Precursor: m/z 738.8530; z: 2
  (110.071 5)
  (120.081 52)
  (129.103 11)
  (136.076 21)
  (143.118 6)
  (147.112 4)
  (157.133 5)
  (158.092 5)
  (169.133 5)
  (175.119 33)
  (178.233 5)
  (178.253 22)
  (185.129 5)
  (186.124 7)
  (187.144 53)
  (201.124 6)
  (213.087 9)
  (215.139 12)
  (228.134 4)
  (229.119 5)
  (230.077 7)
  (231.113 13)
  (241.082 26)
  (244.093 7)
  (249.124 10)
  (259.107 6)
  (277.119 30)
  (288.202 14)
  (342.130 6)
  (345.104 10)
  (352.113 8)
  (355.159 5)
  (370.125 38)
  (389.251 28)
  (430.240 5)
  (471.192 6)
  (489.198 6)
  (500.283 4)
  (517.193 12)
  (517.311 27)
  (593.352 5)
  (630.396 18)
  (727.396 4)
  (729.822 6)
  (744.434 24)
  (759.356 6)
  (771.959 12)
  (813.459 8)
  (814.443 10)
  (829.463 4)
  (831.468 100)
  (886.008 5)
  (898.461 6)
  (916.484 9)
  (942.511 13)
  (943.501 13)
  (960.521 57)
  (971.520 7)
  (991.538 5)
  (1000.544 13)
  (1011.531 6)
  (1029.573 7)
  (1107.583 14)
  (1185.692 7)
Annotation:
120.081  imm F
158.092  y1-NH3
175.119  y1
187.144  internal TL-CO
213.087  a2
215.139  internal TL
228.134  internal NL
241.082  b2
249.124  internal EF-CO
259.107  internal EF-H2O
277.119  internal EF
288.202  y2
342.130  a3
352.113  b3-H2O
370.125  b3
389.251  y3
489.198  a4
500.283  y4-NH3
517.193  b4
517.311  y4
630.396  y5
744.434  y6
813.459  y7-H2O
814.443  y7-NH3
831.468  y7
942.511  y8-H2O
960.521  y8
1107.583  y9
Possible peptides:
1) (-17.03)-QEEFESNLQTLR (prob. 99%)
PTMs: cyclisation to pyroglutamate on the N-terminus
Chemical formula: C63H97N17O24
Calculated mass: 1475.6892 Da
Mass error: +1.5 ppm
Explained intensity: 69%
Measured neutral mass: 1475.691 Da
Order not fixed by the main ion series: Q1-E2

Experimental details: Species sampled: Moorella thermoacetica ATCC 39073. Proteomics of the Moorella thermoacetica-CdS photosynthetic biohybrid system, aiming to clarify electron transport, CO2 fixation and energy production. Conditions of this sample: strain: ATCC 39073. Digestion was done with trypsin. Acquired on Orbitrap Fusion Lumos with HCD.